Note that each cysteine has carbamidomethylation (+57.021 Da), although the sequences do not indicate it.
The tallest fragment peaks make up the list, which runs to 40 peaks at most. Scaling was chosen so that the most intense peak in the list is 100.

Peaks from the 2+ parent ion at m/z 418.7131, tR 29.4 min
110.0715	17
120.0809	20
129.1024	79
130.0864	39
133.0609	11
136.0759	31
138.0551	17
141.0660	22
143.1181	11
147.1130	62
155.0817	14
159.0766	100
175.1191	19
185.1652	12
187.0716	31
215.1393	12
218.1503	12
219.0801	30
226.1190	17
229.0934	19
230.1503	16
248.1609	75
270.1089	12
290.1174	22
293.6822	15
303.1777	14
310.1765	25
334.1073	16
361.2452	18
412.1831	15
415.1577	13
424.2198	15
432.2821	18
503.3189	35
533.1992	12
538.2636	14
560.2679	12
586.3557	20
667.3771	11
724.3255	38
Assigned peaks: 129.10 y1-H2O, 130.09 y1-NH3, 147.11 y1, 159.08 a2, 187.07 b2, 215.14 IT internal, 219.08 AM[Oxidation] internal, 230.15 y2-H2O, 248.16 y2, 270.11 b3-CH4SO, 290.12 AM[Oxidation]A internal, 334.11 b3, 361.25 y3, 412.18 b5-CH4SO, 432.28 y4, 503.32 y5, 586.36 y6-CH4SO
Match: DAM[Oxidation]AAITK
Conf.: 0.99
Not ruled out: none found
Mods: oxidation on M3
Formula: C34H61N9O13S
Precursor mass error: +0.8 ppm
Backbone bonds with an ion: 6 of 7
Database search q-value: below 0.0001
Protein's organism: Fusobacterium nucleatum
Observed mass: 835.412 Da
Stretches of unproven order: D1-A2

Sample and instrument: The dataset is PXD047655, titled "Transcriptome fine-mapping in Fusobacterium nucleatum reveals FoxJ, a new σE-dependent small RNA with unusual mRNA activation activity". Species sampled: Fusobacterium nucleatum subsp. nucleatum ATCC 23726. The proteins were cleaved with trypsin. Acquisition details: instrument Orbitrap Fusion, fragmentation HCD.